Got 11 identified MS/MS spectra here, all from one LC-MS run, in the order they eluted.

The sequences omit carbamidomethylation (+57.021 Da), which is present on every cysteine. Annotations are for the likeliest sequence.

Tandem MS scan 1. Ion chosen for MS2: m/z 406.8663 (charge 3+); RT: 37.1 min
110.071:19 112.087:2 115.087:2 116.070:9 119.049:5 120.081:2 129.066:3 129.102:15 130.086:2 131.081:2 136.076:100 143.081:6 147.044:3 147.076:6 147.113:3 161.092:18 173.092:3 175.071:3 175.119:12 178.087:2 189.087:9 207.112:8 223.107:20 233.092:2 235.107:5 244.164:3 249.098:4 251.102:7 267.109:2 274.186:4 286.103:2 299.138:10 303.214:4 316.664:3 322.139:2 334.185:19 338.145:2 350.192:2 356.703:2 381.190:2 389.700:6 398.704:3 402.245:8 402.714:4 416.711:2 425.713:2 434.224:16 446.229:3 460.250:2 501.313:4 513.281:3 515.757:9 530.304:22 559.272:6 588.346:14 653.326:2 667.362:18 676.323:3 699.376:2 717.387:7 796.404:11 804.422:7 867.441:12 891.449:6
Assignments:
- imm(Y), 136.08
- y_1-H2O, 129.10
- y_5, 588.35
- a_2, 299.14
- y_7, 804.42
- y_6, 717.39
- y_8, 891.45
- y_7²⁺, 402.71
- y_4, 501.31
- y_1, 147.11
- y_8²⁺, 446.23
- y_2, 244.16
- y_6-H2O²⁺, 350.19
- y_1-NH3, 130.09
- y_6-H2O, 699.38
- imm(R-NH3), 112.09
Best candidate: YYSSESTRPK selected as M+1
Match confidence: 90%
Molecular formula: C53H80N14O19; Cleavages seen: 7 of 9

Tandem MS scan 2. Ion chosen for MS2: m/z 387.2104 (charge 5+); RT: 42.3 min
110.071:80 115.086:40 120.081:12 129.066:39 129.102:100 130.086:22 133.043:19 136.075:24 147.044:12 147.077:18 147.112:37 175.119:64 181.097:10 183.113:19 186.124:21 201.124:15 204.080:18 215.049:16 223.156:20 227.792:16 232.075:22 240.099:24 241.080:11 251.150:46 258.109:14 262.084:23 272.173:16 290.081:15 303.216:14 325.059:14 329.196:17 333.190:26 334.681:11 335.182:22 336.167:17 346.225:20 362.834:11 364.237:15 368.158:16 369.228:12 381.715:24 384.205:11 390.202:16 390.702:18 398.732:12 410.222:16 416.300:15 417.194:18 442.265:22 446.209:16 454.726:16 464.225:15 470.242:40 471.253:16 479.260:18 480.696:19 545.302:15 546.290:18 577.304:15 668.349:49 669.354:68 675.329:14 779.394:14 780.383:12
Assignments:
- y_1-H2O, 129.10
- imm(H), 110.07
- b_2, 251.15
- y_1, 147.11
- y_4, 442.27
- y_1-NH3, 130.09
- a_2, 223.16
- b_3-H2O, 346.23
- b_4, 479.26
- b_3, 364.24
- y_7²⁺, 398.73
Best candidate: HLLDNDGKDKPEKPPTK
Match confidence: 90%
Molecular formula: C84H138N24O28; Cleavages seen: 6 of 16

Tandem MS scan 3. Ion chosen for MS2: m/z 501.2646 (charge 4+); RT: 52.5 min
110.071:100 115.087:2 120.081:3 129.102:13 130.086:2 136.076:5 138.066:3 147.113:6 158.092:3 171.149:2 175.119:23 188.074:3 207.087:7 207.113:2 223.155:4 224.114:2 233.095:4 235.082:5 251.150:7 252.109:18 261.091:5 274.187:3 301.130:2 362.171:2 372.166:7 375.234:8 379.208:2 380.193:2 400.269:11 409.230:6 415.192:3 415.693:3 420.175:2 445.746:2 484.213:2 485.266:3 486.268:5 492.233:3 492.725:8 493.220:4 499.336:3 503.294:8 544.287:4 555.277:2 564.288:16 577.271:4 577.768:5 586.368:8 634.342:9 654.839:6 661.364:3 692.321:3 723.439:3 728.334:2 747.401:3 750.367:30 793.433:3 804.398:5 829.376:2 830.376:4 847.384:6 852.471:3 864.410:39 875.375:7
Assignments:
- imm(H), 110.07
- y_1, 175.12
- b_10²⁺, 564.29
- y_5, 634.34
- b_2, 251.15
- y_3, 409.23
- a_2, 223.16
- y_1-NH3, 158.09
- b_3, 380.19
- b_10-H2O²⁺, 555.28
Best candidate: HLEIHTATHSQLPQPHR
Match confidence: 90%
Molecular formula: C87H136N30O25; Cleavages seen: 6 of 16

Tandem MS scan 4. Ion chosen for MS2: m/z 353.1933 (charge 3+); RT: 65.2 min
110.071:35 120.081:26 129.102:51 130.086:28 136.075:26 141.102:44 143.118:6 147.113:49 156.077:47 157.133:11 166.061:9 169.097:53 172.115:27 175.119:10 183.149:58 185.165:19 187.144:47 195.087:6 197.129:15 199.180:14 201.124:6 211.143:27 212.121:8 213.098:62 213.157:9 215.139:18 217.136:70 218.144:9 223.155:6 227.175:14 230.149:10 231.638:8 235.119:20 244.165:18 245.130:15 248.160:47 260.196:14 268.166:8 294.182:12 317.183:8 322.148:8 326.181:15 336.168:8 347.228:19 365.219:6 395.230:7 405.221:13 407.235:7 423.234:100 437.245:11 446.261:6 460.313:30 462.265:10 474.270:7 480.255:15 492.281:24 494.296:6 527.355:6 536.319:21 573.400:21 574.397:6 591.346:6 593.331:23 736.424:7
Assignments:
- y_1-H2O, 129.10
- y_1, 147.11
- imm(H), 110.07
- y_1-NH3, 130.09
- imm(Y), 136.08
- y_2, 260.20
- y_7²⁺, 437.25
- b_3, 322.15
- y_6, 736.42
- y_4, 494.30
Best candidate: SPHIEAYLK
Match confidence: 90%
Molecular formula: C49H76N12O14; Cleavages seen: 5 of 8

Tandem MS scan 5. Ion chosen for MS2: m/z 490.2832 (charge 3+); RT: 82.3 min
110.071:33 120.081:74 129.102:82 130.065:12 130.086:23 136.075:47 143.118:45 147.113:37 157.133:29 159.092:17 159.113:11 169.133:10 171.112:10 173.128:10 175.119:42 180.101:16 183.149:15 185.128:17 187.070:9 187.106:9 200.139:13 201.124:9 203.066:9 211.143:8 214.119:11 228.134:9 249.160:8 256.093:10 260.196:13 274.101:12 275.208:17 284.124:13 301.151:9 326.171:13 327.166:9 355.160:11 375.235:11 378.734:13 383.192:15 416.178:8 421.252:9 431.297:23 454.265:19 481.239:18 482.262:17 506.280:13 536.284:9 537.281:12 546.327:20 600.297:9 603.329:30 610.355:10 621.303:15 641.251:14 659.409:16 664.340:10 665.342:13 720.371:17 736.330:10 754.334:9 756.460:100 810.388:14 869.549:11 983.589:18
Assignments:
- y_7, 756.46
- y_1-H2O, 129.10
- y_1, 147.11
- a_2, 157.13
- y_1-NH3, 130.09
- y_4, 431.30
- y_5, 546.33
- y_9, 983.59
- int PLDGV, 482.26
- b_2, 185.13
- y_2, 275.21
- y_6, 659.41
- int PLDG, 383.19
- int PLD, 326.17
- y_7²⁺, 378.73
- int ADS, 274.10
- y_8, 869.55
- int PLDGVK, 610.36
- int ADS-H2O, 256.09
- b_6, 600.30
- int SVN, 301.15
- int DSVN, 416.18
Best candidate: IADSVNLPLDGVKK
Match confidence: 99%
Molecular formula: C65H113N17O21; Cleavages seen: 9 of 13

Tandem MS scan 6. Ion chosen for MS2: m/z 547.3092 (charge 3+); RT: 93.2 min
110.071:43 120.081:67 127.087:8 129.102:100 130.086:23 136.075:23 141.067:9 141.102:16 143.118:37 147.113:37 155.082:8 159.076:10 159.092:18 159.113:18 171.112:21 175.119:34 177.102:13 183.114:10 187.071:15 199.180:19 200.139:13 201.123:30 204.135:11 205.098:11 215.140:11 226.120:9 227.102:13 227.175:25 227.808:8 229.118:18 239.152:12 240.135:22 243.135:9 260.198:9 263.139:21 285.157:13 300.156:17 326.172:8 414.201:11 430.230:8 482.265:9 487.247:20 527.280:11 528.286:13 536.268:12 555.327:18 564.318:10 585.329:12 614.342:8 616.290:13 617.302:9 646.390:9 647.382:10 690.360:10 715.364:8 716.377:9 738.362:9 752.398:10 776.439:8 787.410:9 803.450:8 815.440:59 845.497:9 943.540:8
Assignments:
- y_1-H2O, 129.10
- y_8, 815.44
- y_1, 147.11
- y_1-NH3, 130.09
- imm(W), 159.09
- b_3, 300.16
- b_2, 187.07
- a_2, 159.08
- y_2, 260.20
- y_15-NH3²⁺, 776.44
- y_9, 943.54
- y_12²⁺, 614.34
Best candidate: ADILGVQKPGSWGALK
Match confidence: 90%
Molecular formula: C75H122N20O21; Cleavages seen: 7 of 15

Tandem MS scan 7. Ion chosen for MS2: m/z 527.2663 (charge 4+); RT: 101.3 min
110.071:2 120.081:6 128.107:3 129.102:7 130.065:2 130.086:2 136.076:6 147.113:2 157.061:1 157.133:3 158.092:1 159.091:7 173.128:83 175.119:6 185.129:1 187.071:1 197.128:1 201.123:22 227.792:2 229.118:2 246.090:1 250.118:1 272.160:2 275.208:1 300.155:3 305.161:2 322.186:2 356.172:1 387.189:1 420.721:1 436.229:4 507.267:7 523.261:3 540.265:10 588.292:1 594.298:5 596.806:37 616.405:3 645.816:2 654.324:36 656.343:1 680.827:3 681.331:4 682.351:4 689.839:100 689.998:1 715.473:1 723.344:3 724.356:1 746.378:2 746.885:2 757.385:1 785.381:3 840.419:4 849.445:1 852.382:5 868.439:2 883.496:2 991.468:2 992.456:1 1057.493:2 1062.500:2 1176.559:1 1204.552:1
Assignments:
- imm(W), 159.09
- y_1-H2O, 129.10
- imm(Y), 136.08
- y_1, 147.11
- imm(H), 110.07
- y_1-NH3, 130.09
- y_7, 883.50
- y_2, 275.21
- b_2, 246.09
- y_14²⁺, 849.45
Best candidate: MNYSDAIEWLKEHDVKK
Match confidence: 90%
Molecular formula: C94H144N24O29S; Cleavages seen: 5 of 16

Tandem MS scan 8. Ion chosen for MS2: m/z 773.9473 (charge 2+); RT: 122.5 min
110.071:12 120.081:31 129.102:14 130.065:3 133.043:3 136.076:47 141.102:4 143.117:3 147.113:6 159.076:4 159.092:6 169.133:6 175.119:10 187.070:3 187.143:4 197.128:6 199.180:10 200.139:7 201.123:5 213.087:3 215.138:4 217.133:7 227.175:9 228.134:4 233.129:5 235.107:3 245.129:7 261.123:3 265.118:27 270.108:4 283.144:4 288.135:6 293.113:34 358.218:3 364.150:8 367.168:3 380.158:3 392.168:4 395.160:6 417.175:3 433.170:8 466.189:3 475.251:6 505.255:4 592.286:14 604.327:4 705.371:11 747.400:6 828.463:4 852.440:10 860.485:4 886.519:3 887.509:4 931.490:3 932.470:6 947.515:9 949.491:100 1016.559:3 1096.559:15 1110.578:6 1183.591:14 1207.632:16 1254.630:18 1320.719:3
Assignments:
- imm(Y), 136.08
- y_11, 1207.63
- y_1, 175.12
- a_2, 199.18
- b_2, 227.18
- y_9, 947.52
- y_7, 747.40
- y_10, 1110.58
- y_8, 860.49
- b_9, 1016.56
- y_12, 1320.72
Best candidate: LILPYSLSEAITAR
Match confidence: 99%
Molecular formula: C71H119N17O21; Cleavages seen: 8 of 13
Likely also present: YEASFPFLSLCGR, 2+, precursor 773.87. Ions: b_2 293.11, b_3 364.15, y_3 392.17, y_4 505.26, y_5 592.29, y_6 705.37, y_7 852.44, y_8 949.49, y_9 1096.56, y_10 1183.59, y_11 1254.63

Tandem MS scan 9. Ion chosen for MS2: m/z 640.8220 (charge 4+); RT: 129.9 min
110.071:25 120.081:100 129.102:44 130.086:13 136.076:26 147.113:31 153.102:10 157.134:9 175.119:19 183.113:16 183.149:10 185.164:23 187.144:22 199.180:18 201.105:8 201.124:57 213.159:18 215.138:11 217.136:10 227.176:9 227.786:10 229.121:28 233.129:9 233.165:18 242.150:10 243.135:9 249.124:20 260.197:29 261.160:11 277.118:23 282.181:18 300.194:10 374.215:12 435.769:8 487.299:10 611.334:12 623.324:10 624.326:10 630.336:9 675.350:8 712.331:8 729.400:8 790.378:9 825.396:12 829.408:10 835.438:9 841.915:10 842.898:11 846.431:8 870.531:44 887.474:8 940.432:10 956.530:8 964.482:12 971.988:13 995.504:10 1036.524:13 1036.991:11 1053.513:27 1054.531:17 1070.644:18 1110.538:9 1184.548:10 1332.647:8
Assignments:
- imm(F), 120.08
- a_2, 201.12
- y_1-H2O, 129.10
- y_1, 147.11
- y_2, 260.20
- b_2, 229.12
- imm(Y), 136.08
- imm(H), 110.07
- y_16²⁺, 971.99
- y_1-NH3, 130.09
- y_17²⁺, 1036.52
- y_14²⁺, 841.92
- y_6, 790.38
- y_11, 1332.65
- y_5, 675.35
Best candidate: LDIFEFLNHVEDGLKDHYDIK
Match confidence: 90%
Molecular formula: C118H174N28O36; Cleavages seen: 9 of 20

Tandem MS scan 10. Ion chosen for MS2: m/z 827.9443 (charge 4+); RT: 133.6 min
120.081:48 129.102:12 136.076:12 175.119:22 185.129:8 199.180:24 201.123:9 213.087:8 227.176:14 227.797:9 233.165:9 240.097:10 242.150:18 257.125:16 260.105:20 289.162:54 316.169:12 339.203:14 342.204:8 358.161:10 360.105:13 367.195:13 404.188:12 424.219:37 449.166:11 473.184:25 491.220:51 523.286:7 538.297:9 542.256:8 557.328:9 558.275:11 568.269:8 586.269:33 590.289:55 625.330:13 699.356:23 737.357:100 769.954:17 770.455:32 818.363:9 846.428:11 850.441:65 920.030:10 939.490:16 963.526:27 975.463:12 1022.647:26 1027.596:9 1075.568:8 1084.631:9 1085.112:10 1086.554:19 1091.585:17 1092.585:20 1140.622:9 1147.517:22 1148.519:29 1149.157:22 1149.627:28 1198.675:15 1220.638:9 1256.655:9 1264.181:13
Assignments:
- b_5, 424.22
- y_9, 1022.65
- y_1, 175.12
- y_21²⁺, 1198.68
- a_4, 339.20
- y_22²⁺, 1264.18
- b_4, 367.20
- y_16²⁺, 920.03
- y_19²⁺, 1084.63
- y_20-NH3²⁺, 1140.62
- b_6, 523.29
Best candidate: [Gln->pyro-Glu]-QAALGVMQMVEDTLIEHAHTKPLLPSQLVR
Match confidence: 90%
Molecular formula: C146H242N40O43S2; Cleavages seen: 9 of 29
Likely also present: ILDDEIFEGDIQQLLFVSDNR, 3+, precursor 827.08. Ions: b_2 227.18, y_2 289.16, b_3 342.20, y_3 404.19, y_4 491.22, b_5 586.27, y_5 590.29, b_6 699.36, y_6 737.36, b_7 846.43, y_7 850.44, y_8 963.53, b_8 975.46, y_9 1091.59, b_10 1147.52

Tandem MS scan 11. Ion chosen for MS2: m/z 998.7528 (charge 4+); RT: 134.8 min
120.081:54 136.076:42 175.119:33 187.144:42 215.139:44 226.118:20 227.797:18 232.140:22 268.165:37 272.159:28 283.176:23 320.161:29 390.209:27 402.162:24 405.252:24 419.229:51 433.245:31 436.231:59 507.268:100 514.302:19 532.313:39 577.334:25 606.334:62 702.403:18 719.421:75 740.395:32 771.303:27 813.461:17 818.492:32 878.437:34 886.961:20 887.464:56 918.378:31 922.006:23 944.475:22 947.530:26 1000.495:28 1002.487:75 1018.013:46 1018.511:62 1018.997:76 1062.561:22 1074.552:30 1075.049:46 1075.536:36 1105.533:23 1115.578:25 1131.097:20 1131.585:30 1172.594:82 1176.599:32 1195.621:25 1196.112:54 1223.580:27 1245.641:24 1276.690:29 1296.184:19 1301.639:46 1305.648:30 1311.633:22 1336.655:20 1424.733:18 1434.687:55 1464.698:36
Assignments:
- b_11, 1172.59
- y_17²⁺ 13C, 1018.51
- imm(F), 120.08
- b_12, 1301.64
- y_17²⁺, 1018.01
- y_18²⁺ 13C, 1075.05
- b_2, 215.14
- imm(Y), 136.08
- a_2, 187.14
- y_7, 878.44
- y_1, 175.12
- y_18²⁺, 1074.55
- b_3, 272.16
- y_3, 390.21
- y_10, 1223.58
- y_20²⁺, 1195.62
- y_16²⁺, 944.48
- y_15²⁺, 886.96
- y_11, 1336.66
- y_19²⁺, 1131.10
- b_8, 813.46
Best candidate: TLGLSQNVQACETTVELLFDSVIHLGCKPYLDSQR
Match confidence: 90%
Molecular formula: C173H279N47O57S2; Cleavages seen: 16 of 34
Likely also present: ITAFVPNDGCLNFIEENDEVLVAGFGR, 3+, precursor 999.49. Ions: y_2 232.14, b_4 433.25, y_4 436.23, y_5 507.27, b_5 532.31, y_6 606.33, y_7 719.42, y_8 818.49, y_9 947.53, y_10 1062.56, y_11 1176.60, y_12 1305.65, y_13 1434.69

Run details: The sample under study is from Mus musculus. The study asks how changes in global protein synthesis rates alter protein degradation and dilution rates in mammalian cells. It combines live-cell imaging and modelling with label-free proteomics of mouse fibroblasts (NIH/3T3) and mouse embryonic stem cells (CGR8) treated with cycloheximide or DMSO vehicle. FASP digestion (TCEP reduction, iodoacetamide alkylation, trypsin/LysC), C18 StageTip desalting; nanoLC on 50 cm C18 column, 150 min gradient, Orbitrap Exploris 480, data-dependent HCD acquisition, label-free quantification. Enzyme: trypsin. Data were collected with HCD fragmentation on Orbitrap Exploris 480.